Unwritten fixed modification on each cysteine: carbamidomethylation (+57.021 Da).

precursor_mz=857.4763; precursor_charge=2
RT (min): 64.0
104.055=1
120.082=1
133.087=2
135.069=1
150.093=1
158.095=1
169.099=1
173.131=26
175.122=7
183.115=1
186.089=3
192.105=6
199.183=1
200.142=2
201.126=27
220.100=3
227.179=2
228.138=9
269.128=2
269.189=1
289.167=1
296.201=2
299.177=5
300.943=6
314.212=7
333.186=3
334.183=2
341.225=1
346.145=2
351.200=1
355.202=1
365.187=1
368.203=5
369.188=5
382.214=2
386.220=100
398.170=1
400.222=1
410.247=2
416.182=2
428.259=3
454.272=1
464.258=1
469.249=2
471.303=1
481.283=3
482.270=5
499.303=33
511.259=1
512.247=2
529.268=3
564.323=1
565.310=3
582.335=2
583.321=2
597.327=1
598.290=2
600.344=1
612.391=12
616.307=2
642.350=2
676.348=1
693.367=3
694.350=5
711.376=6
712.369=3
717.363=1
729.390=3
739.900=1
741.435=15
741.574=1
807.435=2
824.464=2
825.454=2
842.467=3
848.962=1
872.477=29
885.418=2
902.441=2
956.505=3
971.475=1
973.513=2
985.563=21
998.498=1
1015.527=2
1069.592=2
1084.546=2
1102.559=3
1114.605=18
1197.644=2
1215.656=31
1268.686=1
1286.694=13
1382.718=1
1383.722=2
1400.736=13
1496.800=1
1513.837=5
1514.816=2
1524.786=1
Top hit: SILNATEIMELIPNR
Chance of being right: 0.99
Runners-up: n/a
Chemical formula: C74H128N20O24S
Protein's organism: Carnobacterium divergens
Precursor neutral mass: 1712.938 Da
Order taken from the database: S1-I2
Ion assignments: 175.122 -> y1 | 289.167 -> y2 | 386.220 -> y3 | 499.303 -> y4 | 612.391 -> y5 | 741.435 -> y6 | 872.477 -> y7 | 985.563 -> y8 | 1114.605 -> y9 | 1215.656 -> y10 | 1286.694 -> y11 | 1400.736 -> y12 | 1513.837 -> y13 | 201.126 -> b2 | 314.212 -> b3 | 428.259 -> b4 | 600.344 -> b6 | 729.390 -> b7 | 842.467 -> b8 | 973.513 -> b9 | 1102.559 -> b10 | 158.095 -> y1-NH3 | 1197.644 -> y10-H2O | 1268.686 -> y11-H2O | 1382.718 -> y12-H2O | 1383.722 -> y12-NH3 | 1496.800 -> y13-NH3 | 183.115 -> b2-H2O | 296.201 -> b3-H2O | 410.247 -> b4-H2O | 481.283 -> b5-H2O | 482.270 -> b5-NH3 | 582.335 -> b6-H2O | 583.321 -> b6-NH3 | 711.376 -> b7-H2O | 824.464 -> b8-H2O | 825.454 -> b8-NH3 | 1084.546 -> b10-H2O | 173.131 -> a2 | 848.962 -> p-NH3²⁺ | 186.089 -> internal NA | 199.183 -> internal IL-CO | 200.142 -> internal LN-CO | 227.179 -> internal IL | 228.138 -> internal LN | 299.177 -> internal LNA | 341.225 -> internal ILN | 400.222 -> internal LNAT | 416.182 -> internal NATE | 104.055 -> imm. M

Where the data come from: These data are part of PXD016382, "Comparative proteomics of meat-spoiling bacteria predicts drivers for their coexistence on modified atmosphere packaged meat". Recorded for this sample: material: bacterial cells; medium: meat simulation medium; time: exponential growth phase. Peptides were generated by digestion with trypsin. Run on Q Exactive HF-X, fragmented with HCD.